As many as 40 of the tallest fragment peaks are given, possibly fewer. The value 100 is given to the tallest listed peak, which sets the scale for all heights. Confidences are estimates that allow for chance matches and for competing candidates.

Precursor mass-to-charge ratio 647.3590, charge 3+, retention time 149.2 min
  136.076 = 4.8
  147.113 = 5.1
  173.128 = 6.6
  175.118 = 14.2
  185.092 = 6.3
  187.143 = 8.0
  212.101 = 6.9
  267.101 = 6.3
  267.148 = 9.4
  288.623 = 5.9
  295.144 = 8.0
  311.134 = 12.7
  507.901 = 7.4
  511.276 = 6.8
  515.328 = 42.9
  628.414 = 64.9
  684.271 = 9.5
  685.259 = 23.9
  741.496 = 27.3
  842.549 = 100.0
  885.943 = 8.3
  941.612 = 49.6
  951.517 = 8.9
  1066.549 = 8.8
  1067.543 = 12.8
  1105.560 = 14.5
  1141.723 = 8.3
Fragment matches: [(175.118, "y(1)+ +R"), (515.328, "y(4)+ +NLI"), (628.414, "y(5)+ +L"), (741.496, "y(6)+ +I"), (842.549, "y(7)+ +T"), (941.612, "y(8)+ +V"), (1141.723, "y(10)+ +SI"), (311.134, "b(4)-H2O+"), (684.271, "b(8)-H2O+"), (685.259, "b(8)-NH3+"), (185.092, "PS internal")]
Call: EGAAMGNAPSIVTILNLIR
Reliability: probable, 90%
Other contenders: none close
PTMs: none; Formula: C84H146N24O26S; Precursor error: -0.5 ppm; Bond coverage: 7 of 18; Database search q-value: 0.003

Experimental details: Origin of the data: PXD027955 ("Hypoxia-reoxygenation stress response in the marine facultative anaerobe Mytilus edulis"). Organism(s): Mytilus edulis. Digestion protease: trypsin. Instrument: Q Exactive.